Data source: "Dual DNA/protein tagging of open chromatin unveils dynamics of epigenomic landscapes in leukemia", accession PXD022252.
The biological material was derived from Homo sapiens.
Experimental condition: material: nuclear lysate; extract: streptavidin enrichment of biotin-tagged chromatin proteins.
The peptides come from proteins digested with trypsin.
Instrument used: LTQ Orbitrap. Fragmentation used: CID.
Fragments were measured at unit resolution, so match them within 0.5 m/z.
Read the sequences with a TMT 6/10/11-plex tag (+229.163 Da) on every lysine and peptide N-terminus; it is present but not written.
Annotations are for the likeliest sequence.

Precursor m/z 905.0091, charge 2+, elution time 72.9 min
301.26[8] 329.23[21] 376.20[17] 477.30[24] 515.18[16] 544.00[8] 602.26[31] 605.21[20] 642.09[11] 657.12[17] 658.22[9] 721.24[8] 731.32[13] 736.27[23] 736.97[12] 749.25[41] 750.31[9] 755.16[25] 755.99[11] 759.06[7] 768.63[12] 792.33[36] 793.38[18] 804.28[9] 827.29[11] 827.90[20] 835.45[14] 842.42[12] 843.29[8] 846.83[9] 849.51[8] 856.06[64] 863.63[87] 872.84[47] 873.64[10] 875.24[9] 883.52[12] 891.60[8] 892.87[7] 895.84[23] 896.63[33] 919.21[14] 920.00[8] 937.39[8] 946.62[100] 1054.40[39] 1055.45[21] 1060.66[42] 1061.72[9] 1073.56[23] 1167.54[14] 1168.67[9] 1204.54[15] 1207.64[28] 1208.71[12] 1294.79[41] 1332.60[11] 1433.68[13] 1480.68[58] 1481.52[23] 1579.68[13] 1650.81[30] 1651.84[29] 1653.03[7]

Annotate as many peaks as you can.
m/z 376.20: y1
m/z 477.30: y2
m/z 605.21: y3
m/z 736.27: y4
m/z 849.51: y5
m/z 946.62: y6
m/z 1060.66: y7
m/z 1207.64: y8
m/z 1294.79: y9
m/z 1480.68: y10
m/z 329.23: b1
m/z 515.18: b2
m/z 602.26: b3
m/z 749.25: b4
m/z 863.63: b5
m/z 1073.56: b7
m/z 1204.54: b8
m/z 1332.60: b9
m/z 1433.68: b10
m/z 731.32: b4-H2O
m/z 301.26: a1
m/z 721.24: a4
m/z 835.45: a5
m/z 895.84: parent-H2O^2
m/z 750.31: b4 M+1
m/z 1061.72: y7 M+1
m/z 1208.71: y8 M+1
m/z 1481.52: y10 M+1

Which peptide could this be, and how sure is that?
VWSFNPIMQTK
Estimated probability: 99%

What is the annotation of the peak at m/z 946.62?
The peak at m/z 946.62 comes from y6, that is, the last 6 residues (PIMQTK), charge 1+.

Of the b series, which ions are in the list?
b1, b2, b3, b4, b5, b7, b8, b9 and b10.